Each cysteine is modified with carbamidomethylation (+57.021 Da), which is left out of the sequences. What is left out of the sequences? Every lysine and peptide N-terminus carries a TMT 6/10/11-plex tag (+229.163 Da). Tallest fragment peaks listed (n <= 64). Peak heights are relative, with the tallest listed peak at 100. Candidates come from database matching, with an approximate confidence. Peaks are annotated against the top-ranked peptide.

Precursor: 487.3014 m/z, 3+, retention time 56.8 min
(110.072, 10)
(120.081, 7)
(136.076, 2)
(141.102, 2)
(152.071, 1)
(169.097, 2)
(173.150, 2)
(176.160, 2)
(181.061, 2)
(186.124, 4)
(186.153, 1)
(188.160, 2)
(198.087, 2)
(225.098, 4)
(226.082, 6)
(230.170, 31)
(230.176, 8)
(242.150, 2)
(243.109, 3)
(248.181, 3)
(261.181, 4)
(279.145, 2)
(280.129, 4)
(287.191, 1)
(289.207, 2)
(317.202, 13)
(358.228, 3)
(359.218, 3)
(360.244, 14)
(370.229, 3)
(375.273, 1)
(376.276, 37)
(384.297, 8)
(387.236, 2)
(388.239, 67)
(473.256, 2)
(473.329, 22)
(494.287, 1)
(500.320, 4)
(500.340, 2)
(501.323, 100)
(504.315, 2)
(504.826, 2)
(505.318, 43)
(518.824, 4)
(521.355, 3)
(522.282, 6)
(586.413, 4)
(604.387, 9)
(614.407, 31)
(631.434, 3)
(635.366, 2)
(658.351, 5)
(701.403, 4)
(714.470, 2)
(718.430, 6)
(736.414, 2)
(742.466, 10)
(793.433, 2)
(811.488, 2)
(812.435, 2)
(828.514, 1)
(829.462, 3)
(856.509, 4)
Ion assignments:
| m/z | ion |
|---|---|
| 376.28 | y1+ +K |
| 505.32 | y2+ +E |
| 604.39 | y3+ +V |
| 718.43 | y4+ +N |
| 317.20 | b1+ +S |
| 388.24 | b2+ +A |
| 501.32 | b3+ +I |
| 614.41 | b4+ +I |
| 742.47 | b5+ +Q |
| 856.51 | b6+ +N |
| 701.40 | y4-NH3+ |
| 829.46 | y5-NH3+ |
| 370.23 | b2-H2O+ |
| 289.21 | a1+ |
| 360.24 | a2+ |
| 473.33 | a3+ |
| 586.41 | a4+ |
| 714.47 | a5+ |
| 828.51 | a6+ |
| 242.15 | int(IQ) |
| 243.11 | int(QN) |
| 230.17 | cleaved tag |
Likeliest peptide: SAIIQNVEK (very high, 99%)
Monoisotopic mass: 1458.8812 Da; Backbone bonds with an ion: 8 of 8; Taxon: Homo sapiens; Measured neutral mass: 1458.882 Da; Residues whose order the peaks leave open: none

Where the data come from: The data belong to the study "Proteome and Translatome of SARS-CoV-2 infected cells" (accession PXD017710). The sample was taken from Homo sapiens. The sample: run type: fraction series; material: cells; fraction: 5. The protease used was trypsin. The instrument was Q Exactive HF, and the fragmentation method was HCD.